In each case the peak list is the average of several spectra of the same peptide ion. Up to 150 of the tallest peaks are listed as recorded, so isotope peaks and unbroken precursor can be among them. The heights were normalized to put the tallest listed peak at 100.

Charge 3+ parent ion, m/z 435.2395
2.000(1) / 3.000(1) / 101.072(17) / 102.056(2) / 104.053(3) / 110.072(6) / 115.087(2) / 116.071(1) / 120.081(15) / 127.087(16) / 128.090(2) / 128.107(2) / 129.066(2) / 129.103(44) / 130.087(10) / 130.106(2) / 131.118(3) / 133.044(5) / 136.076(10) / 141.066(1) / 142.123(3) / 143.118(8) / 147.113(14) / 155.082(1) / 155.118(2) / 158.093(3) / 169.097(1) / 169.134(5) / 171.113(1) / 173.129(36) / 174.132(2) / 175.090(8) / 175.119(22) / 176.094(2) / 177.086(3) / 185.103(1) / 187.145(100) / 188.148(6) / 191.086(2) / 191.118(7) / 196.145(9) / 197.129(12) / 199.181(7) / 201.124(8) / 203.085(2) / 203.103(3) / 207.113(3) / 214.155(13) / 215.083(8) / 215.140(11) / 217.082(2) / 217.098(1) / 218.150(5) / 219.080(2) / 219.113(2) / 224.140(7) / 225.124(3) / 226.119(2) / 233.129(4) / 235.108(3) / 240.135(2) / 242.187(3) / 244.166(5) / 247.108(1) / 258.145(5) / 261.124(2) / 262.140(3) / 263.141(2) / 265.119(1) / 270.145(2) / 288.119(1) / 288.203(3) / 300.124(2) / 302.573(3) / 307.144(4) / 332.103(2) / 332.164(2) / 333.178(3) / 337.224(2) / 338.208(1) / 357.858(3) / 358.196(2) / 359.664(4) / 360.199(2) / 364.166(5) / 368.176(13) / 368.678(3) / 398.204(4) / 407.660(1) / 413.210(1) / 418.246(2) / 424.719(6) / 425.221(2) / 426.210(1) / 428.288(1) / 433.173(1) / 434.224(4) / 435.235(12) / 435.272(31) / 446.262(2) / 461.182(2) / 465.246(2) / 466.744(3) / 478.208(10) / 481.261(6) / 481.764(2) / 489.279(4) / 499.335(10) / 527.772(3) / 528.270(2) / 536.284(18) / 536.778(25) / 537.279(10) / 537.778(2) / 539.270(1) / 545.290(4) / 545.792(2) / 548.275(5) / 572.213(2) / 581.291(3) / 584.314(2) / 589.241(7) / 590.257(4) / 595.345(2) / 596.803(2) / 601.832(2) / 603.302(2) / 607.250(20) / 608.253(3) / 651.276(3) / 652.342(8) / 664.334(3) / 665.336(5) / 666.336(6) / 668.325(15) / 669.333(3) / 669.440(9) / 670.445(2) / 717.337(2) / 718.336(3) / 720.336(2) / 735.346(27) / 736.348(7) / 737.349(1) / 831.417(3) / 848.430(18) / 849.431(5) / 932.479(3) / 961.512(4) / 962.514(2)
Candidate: TLQLIKENGC(cam)K (high, 99%)
Formula: C55H98N16O18S | Calculated monoisotopic mass: 1302.6966 Da | Bonds covered: 10 of 10 | Order taken from the database: none
Annotated peaks: 101.072 = Imm-Q, 102.056 = Imm-E, 129.103 = y1-H2O+, 130.087 = y1-NH3+, 130.106 = y1-H2O+ M+1, 133.044 = Imm-C(cam), 147.113 = y1+, 187.145 = a2+, 188.148 = a2+ M+1, 197.129 = b2-H2O+, 215.140 = b2+, 240.135 = int. KE-H2O, 242.187 = int. IK, 258.145 = int. KE, 307.144 = y2+, 332.103 = int. NGC(cam), 359.664 = y6-NH3++, 364.166 = y3+, 368.176 = y6++, 368.678 = y6++ M+1, 424.719 = y7++, 425.221 = y7++ M+1, 435.235 = p+++, 461.182 = y4-NH3+, 478.208 = y4+, 481.261 = y8++, 481.764 = y8++ M+1, 536.284 = y9-H2O++, 536.778 = y9-NH3++, 537.279 = y9-NH3++ M+1, 537.778 = y9-NH3++ M+2, 545.290 = y9++, 545.792 = y9++ M+1, 589.241 = y5-H2O+, 601.832 = y10++, 607.250 = y5+, 608.253 = y5+ M+1, 717.337 = y6-H2O+, 735.346 = y6+, 736.348 = y6+ M+1, 737.349 = y6+ M+2, 848.430 = y7+, 849.431 = y7+ M+1, 961.512 = y8+, 962.514 = y8+ M+1

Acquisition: Organism(s): Escherichia coli. Fragmentation | HCD.